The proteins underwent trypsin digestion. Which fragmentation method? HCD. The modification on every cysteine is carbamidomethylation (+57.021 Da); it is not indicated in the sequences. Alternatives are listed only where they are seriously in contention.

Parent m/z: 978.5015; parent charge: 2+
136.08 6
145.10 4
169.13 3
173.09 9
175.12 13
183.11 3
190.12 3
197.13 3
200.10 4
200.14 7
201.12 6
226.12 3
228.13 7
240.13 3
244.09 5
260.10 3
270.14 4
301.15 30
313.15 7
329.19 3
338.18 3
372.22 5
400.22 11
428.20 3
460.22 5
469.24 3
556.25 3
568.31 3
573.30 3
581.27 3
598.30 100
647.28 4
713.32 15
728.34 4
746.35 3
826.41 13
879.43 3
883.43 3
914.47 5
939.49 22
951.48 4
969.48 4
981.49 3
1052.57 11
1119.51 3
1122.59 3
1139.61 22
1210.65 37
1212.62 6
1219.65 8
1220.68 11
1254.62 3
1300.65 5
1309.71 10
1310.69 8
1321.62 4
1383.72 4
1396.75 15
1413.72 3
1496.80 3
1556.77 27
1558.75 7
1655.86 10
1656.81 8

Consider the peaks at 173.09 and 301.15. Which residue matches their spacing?
Taking the difference yields 128.06, in agreement with glutamine (Q), residue mass 128.06.

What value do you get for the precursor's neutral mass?
Result 1954.988 Da; calc: (m/z − 1.00728) × 2.

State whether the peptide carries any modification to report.
No, there is none to report.

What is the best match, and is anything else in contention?
TAQVCSVASLLLDPYYR - 99%

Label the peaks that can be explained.
136.08 -> Imm-Y | 145.10 -> a2 | 173.09 -> b2 | 175.12 -> y1 | 183.11 -> internal-SL-H2O | 200.10 -> internal-AQ | 200.14 -> internal-QV-CO | 201.12 -> internal-SL | 228.13 -> internal-QV | 260.10 -> internal-VC | 301.15 -> b3 | 338.18 -> y2 | 372.22 -> a4 | 400.22 -> b4 | 581.27 -> y4-NH3 | 598.30 -> y4 | 647.28 -> b6 | 713.32 -> y5 | 728.34 -> b7-H2O | 746.35 -> b7 | 826.41 -> y6 | 939.49 -> y7 | 969.48 -> p-H2O++ | 1052.57 -> y8 | 1122.59 -> y9-NH3 | 1139.61 -> y9 | 1210.65 -> y10 | 1309.71 -> y11 | 1396.75 -> y12 | 1556.77 -> y13 | 1655.86 -> y14

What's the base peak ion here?
The ion y4 gives the peak at m/z 598.30; it corresponds to the last 4 residues (PYYR), charge 1+.

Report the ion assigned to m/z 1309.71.
m/z 1309.71 is due to y11, that is, the last 11 residues (VASLLLDPYYR), charge 1+.

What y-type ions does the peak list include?
y1, y2, y4, y5, y6, y7, y8, y9, y10, y11, y12, y13 and y14.